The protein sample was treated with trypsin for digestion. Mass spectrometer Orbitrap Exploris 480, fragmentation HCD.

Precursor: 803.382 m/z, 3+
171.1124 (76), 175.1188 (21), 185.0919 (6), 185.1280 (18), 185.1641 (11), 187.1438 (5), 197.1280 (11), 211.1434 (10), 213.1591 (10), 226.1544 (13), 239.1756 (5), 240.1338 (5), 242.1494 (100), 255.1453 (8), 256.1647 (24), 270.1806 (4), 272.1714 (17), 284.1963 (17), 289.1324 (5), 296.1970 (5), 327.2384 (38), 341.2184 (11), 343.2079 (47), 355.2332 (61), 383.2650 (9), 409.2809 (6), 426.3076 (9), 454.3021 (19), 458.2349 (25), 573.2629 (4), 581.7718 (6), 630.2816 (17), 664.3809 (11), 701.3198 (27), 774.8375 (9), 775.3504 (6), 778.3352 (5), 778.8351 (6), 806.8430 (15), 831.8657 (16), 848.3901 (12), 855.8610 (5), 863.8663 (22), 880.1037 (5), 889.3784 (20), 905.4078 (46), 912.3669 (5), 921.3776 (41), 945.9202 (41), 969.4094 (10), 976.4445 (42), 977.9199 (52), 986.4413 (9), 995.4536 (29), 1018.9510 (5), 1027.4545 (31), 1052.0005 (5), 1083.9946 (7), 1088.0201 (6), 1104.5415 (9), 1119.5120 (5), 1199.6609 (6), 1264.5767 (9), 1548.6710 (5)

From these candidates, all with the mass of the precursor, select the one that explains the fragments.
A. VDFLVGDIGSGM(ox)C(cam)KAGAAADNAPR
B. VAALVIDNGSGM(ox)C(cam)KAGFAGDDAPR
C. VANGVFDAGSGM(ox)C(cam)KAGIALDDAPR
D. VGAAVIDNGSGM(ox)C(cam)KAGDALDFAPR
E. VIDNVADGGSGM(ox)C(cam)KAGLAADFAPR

Option B, VAALVIDNGSGM(ox)C(cam)KAGFAGDDAPR. b and y ions matched to peaks: 5 for A, 24 for B, 7 for C, 3 for D and 6 for E.

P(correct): 99%
Fragment assignments:
* 171.1124 = b2
* 175.1188 = y1
* 185.1280 = int. AL
* 185.1641 = int. LV-CO
* 213.1591 = int. LV
* 242.1494 = b3
* 255.1453 = y2-NH3
* 256.1647 = int. AAL
* 272.1714 = y2
* 284.1963 = int. ALV
* 289.1324 = int. C(cam)K
* 327.2384 = a4
* 343.2079 = y3
* 355.2332 = b4
* 426.3076 = a5
* 454.3021 = b5
* 458.2349 = y4
* 573.2629 = y5
* 630.2816 = y6
* 701.3198 = y7
* 778.3352 = y15^2+
* 778.8351 = y15^2+ iso1
* 806.8430 = y16^2+
* 831.8657 = y17-CH4SO^2+
* 848.3901 = y8
* 863.8663 = y17^2+
* 889.3784 = y18-CH4SO^2+
* 905.4078 = y9
* 912.3669 = y18-H2O^2+
* 921.3776 = y18^2+
* 945.9202 = y19-CH4SO^2+
* 969.4094 = y19-NH3^2+
* 976.4445 = y10
* 977.9199 = y19^2+
* 995.4536 = y20-CH4SO^2+
* 1018.9510 = y20-NH3^2+
* 1027.4545 = y20^2+
* 1052.0005 = y21-CH4SO^2+
* 1083.9946 = y21^2+
* 1104.5415 = y11
* 1119.5120 = y22^2+
* 1264.5767 = y12